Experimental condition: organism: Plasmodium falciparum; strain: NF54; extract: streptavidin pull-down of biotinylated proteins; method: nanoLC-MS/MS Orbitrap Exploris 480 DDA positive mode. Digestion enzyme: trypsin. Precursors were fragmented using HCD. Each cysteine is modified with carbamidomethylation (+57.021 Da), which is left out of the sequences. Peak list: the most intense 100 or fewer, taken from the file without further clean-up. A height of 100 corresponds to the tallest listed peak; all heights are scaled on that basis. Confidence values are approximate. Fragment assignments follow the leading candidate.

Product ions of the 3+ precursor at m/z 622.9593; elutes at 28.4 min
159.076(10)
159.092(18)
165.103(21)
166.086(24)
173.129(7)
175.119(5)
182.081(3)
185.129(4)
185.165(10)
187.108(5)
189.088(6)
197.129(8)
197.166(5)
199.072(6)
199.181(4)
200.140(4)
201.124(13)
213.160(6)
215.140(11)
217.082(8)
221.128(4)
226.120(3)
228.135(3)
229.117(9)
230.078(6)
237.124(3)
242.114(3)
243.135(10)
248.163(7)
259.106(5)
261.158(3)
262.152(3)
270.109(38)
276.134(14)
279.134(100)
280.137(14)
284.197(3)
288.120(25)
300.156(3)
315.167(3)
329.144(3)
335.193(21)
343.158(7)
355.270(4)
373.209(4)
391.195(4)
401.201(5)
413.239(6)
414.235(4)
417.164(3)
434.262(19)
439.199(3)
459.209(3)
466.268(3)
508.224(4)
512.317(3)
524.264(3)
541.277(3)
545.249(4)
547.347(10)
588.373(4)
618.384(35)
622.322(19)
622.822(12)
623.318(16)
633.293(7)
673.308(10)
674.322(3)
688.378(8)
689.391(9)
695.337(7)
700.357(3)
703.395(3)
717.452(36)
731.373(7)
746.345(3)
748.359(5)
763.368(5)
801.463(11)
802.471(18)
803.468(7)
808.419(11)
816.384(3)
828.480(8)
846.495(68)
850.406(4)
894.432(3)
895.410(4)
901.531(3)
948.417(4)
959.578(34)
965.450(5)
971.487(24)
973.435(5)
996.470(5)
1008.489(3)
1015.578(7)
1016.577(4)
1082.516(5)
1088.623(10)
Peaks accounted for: 166.086 y1 +F | 237.124 y2 +A | 545.249 y6 | 673.308 y8 +GA | 973.435 y11 +GGW | 355.270 b3 +KII | 731.373 b6 +CDT | 894.432 b7 +Y | 1008.489 b9 +GG | 276.134 y3-18 | 159.092 immonium W
Peptide: KIICDTYGGWGAHGGGAF
Match confidence: 75%
Alternative assignments: -
Observed mass: 1865.856 Da